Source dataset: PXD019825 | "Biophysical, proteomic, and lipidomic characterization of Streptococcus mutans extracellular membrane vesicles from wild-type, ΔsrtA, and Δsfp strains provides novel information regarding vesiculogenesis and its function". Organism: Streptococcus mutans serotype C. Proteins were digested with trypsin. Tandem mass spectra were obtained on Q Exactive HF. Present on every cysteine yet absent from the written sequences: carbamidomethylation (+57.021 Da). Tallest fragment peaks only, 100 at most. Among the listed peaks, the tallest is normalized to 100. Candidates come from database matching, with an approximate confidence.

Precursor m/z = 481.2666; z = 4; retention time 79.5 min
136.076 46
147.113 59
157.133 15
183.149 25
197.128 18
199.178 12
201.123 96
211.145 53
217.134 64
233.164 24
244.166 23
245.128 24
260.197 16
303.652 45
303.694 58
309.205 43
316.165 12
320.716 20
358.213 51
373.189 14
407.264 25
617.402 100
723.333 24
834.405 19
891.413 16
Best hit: ERDFTGKPFAGVPLFLK
Match confidence: highly likely
Other contenders: none close
Formula: C92H140N22O23
Intensity explained: 38%
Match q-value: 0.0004
Protein: Amidase (IGS65_002230, A0AAX1K3M6)
Taxon: Streptococcus mutans
Peak annotations: 147.113 y1, 260.197 y2, 309.205 y5^2+, 316.165 int(PFA), 358.213 int(PLF), 373.189 int(PFAG), 407.264 y3, 617.402 y5, 834.405 b7